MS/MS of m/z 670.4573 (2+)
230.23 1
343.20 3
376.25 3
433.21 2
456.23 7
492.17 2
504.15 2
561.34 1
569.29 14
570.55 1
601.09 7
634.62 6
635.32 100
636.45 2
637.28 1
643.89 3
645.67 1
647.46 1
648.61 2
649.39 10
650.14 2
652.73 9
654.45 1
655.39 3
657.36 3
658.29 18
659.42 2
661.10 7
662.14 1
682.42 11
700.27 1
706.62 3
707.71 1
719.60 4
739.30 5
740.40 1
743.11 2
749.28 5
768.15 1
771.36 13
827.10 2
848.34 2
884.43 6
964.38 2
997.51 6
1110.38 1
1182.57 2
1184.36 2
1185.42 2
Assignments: 376.25 -> y1, 658.29 -> y4, 771.36 -> y5, 884.43 -> y6, 997.51 -> y7, 343.20 -> b1, 456.23 -> b2, 569.29 -> b3, 682.42 -> b4, 739.30 -> b5, 659.42 -> y4 M+1, 740.40 -> b5 M+1
Proposed peptide: [TMT6plex]-LLIIGPQK[TMT6plex] (prob. 99%)
Chemical formula: C58[13C]8H116N12[15N]2O14
Calculated monoisotopic mass: 1338.9005 Da
Intensity explained: 31%
Bond coverage: 6 of 7
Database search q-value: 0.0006
Protein match: Bifunctional heparan sulfate N-deacetylase/N-sulfotransferase 1 (Ndst1, Q3UHN9)
Location: 607-614
Organism: Mus musculus
Precursor neutral mass: 1338.900 Da
Order not shown by the fragments: P6-Q7

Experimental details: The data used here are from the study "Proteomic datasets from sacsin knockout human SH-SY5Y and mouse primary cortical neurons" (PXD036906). The sample was obtained from Mus musculus. Proteolytic enzyme: trypsin. The spectra were recorded with CID fragmentation. Low-resolution MS/MS; allow 0.5 m/z on fragment masses.